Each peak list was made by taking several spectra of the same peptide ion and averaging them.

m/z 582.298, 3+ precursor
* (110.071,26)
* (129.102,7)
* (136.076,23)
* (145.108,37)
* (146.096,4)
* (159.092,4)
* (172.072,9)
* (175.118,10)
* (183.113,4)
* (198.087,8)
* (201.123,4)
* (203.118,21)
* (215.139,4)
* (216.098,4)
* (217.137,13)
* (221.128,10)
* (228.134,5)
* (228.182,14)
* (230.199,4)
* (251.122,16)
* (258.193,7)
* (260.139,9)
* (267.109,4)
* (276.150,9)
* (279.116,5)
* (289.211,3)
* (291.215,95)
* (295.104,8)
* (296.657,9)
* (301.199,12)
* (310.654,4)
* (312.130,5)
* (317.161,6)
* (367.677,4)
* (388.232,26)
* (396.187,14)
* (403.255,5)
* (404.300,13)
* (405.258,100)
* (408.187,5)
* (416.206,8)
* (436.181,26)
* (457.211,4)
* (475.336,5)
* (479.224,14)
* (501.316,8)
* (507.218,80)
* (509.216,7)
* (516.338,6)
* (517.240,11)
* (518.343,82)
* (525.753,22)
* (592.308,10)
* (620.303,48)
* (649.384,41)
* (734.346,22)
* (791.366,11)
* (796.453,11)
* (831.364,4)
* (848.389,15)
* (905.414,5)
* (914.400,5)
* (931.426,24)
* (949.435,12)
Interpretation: (+144.10)-MC(+57.02)AINGGTFMLNK(+144.10)
How sure: 99%
Other possibilities: none in contention
Calculated mass: 1743.8714 Da | Matched intensity: 69% | Backbone bonds with an ion: 12 of 12 | Order taken from the database: none
Assigned peaks: cleaved tag at 145.108; int. NG at 172.072; int. GGT-H2O at 198.087; int. GGT at 216.098; int. IN at 228.134; int. FM-CO at 251.122; b1 at 276.150; int. FM at 279.116; y1 at 291.215; y2-NH3 at 388.232; y2 at 405.258; a2 at 408.187; b2 at 436.181; a3 at 479.224; y3-NH3 at 501.316; b3 at 507.218; y3 at 518.343; a4 at 592.308; b4 at 620.303; y4 at 649.384; b5 at 734.346; b6 at 791.366; y5 at 796.453; b7-NH3 at 831.364; b7 at 848.389; b8-H2O at 931.426; b8 at 949.435

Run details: Source species: Plasmodium falciparum. Fragmentation: HCD.